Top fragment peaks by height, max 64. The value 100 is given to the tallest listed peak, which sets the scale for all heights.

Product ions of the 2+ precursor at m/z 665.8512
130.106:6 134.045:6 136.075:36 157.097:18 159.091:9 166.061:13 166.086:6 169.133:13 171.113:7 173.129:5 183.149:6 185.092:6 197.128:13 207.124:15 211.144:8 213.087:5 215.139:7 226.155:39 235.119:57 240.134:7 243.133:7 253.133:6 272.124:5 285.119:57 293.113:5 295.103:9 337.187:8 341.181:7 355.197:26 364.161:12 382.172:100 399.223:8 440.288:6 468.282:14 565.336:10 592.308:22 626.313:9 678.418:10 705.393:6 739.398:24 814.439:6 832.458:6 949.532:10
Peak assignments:
m/z 382.172: y3
m/z 285.119: y2
m/z 235.119: PH internal
m/z 226.155: PK internal
m/z 355.197: PKE internal
m/z 739.398: b7
m/z 592.308: y5
m/z 157.097: b2
m/z 207.124: PH-CO internal
m/z 468.282: PKEI internal
m/z 364.161: y3-H2O
m/z 949.532: b9
m/z 565.336: PKEIP internal
m/z 678.418: PKEIPL internal
m/z 626.313: b6
m/z 211.144: IP internal
m/z 337.187: PKE-H2O internal
m/z 215.139: EI-CO internal
m/z 243.133: EI internal
m/z 341.181: DPK internal
m/z 185.092: DP-CO internal
m/z 705.393: y6
m/z 183.149: IP-CO internal
m/z 272.124: b3
m/z 213.087: DP internal
Best candidate: GVDPKEIPLPHE
Est. probability: 99%
PTMs: none | Chemical formula: C60H95N15O19 | Mass error: -3.8 ppm | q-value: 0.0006 | Observed mass: 1329.688 Da | Residues whose order the peaks leave open: G1-V2, P4-E6, P8-L9, H11-E12

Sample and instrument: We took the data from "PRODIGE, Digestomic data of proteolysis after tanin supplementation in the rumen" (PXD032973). Sample: Medicago x varia. The analysis was done without digesting the sample with a protease.